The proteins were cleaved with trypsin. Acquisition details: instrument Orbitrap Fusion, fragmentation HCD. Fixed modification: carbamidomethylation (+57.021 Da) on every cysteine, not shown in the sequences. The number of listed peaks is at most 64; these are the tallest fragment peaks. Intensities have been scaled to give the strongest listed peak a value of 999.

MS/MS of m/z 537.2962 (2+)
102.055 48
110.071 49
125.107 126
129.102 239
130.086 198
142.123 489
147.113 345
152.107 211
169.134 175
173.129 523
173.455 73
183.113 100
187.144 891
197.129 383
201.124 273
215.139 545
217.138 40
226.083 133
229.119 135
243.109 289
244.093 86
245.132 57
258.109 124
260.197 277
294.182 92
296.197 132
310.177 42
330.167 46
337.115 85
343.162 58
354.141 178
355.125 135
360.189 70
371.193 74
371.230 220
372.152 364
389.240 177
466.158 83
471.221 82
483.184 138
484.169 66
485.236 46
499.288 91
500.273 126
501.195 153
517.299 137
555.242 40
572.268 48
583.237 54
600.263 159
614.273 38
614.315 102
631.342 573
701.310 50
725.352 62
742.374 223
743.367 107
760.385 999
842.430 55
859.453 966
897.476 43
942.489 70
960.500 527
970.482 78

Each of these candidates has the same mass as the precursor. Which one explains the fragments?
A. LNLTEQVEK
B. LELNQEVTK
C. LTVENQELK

The answer is C, LTVENQELK. The matched b and y ions number 2 for A, 2 for B and 9 for C.

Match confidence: 0.99
Peaks accounted for:
102.06,immonium E
129.10,y1-H2O
130.09,y1-NH3
147.11,y1
173.13,internal TV-CO
183.11,internal TV-H2O
187.14,a2
197.13,b2-H2O
201.12,internal TV
215.14,b2
226.08,internal EN-H2O
229.12,internal VE
243.11,internal NQ
244.09,internal EN
258.11,internal QE
260.20,y2
296.20,b3-H2O
330.17,internal TVE
343.16,internal VEN
354.14,internal ENQ-H2O
371.19,internal QEL
371.23,y3-H2O
372.15,internal ENQ
389.24,y3
471.22,internal VENQ
485.24,internal NQEL
499.29,y4-H2O
500.27,y4-NH3
501.20,internal ENQE
517.30,y4
614.32,y5-NH3
631.34,y5
742.37,y6-H2O
760.39,y6
842.43,y7-NH3
859.45,y7
942.49,y8-H2O
960.50,y8